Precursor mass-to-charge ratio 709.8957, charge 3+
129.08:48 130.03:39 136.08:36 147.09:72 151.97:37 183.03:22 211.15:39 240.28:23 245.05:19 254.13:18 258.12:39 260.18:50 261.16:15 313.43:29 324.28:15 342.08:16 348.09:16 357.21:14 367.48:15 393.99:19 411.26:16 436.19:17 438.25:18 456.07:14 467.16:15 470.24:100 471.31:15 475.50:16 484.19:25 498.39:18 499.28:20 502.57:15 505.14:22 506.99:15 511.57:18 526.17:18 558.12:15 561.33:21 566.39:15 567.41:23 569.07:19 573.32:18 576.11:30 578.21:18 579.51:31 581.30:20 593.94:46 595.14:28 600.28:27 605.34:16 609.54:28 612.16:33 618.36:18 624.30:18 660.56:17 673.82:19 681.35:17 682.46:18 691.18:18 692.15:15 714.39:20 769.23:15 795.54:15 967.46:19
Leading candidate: no reliable match

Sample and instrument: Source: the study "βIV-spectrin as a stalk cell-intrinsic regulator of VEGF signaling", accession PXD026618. The biological material was derived from Mus musculus. Sample conditions: material: endothelial cells; extract: phosphopeptide enrichment, TiO2. Which instrument? Orbitrap Fusion Lumos. Fragment masses are of low resolution, good to about 0.5 m/z.